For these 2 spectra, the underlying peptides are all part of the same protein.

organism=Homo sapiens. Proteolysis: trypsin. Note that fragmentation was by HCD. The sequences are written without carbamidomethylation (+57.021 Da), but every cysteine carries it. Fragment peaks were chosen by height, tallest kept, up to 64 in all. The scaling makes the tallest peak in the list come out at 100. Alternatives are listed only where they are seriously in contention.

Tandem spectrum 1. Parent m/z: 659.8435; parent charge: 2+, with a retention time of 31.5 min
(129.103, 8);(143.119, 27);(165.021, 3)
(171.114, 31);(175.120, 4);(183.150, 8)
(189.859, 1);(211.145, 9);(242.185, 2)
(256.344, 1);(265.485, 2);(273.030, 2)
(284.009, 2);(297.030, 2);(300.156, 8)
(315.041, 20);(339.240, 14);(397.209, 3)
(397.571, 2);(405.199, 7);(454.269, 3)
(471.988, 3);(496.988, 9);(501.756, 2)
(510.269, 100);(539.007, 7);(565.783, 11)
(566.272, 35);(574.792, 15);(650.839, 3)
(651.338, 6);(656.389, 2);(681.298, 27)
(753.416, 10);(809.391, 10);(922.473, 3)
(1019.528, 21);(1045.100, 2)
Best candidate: GLEPLKN(+0.98)NNYR
Estimated confidence: 99%
Peak annotations: 143.119: a2 | 171.114: b2 | 175.120: y1 | 183.150: internal PL-CO | 211.145: internal PL | 242.185: internal LK | 300.156: b3 | 339.240: internal PLK | 397.209: b4 | 405.199: y6++ | 454.269: internal PLKN(+0.98) | 501.756: y8-NH3++ | 510.269: y8++ | 565.783: y9-H2O++ | 566.272: y4 | 574.792: y9++ | 650.839: parent-H2O++ | 681.298: y5 | 753.416: b7 | 809.391: y6 | 922.473: y7 | 1019.528: y8

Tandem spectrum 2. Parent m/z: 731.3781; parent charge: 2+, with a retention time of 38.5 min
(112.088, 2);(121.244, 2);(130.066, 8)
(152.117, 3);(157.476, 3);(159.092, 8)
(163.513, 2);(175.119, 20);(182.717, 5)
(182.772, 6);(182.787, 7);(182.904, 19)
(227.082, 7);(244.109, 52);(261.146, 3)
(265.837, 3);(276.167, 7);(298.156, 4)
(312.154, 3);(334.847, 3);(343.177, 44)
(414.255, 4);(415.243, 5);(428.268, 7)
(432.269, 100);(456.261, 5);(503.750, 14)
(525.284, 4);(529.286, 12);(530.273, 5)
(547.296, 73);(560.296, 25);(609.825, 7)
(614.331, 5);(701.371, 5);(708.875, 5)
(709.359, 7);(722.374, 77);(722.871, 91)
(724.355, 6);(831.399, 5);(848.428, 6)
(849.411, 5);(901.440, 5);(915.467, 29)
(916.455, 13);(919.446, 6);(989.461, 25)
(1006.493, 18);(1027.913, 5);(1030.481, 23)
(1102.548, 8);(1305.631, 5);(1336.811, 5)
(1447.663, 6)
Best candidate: WGVISASVDDRTR
Estimated confidence: 98%
Peak annotations: 112.088: imm(R-NH3) | 159.092: imm(W) | 175.119: y1 | 244.109: b2 | 276.167: y2 | 343.177: b3 | 414.255: y3-H2O | 415.243: y3-NH3 | 428.268: a4 | 432.269: y3 | 456.261: b4 | 503.750: y9++ | 525.284: b5-H2O | 529.286: y4-H2O | 530.273: y4-NH3 | 547.296: y4 | 560.296: y10++ | 609.825: y11++ | 614.331: b6 | 722.374: parent-H2O++ | 722.871: parent-NH3++ | 831.399: y7-NH3 | 848.428: y7 | 915.467: b9 | 989.461: y9-NH3 | 1006.493: y9 | 1030.481: b10 | 1102.548: y10-NH3

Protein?
Glutamate--cysteine ligase catalytic subunit (GCLC, P48506).

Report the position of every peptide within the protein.
WGVISASVDDRTR (297-309), GLEPLKNNNYR (313-323).

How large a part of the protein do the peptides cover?
4% (24 of 637 residues).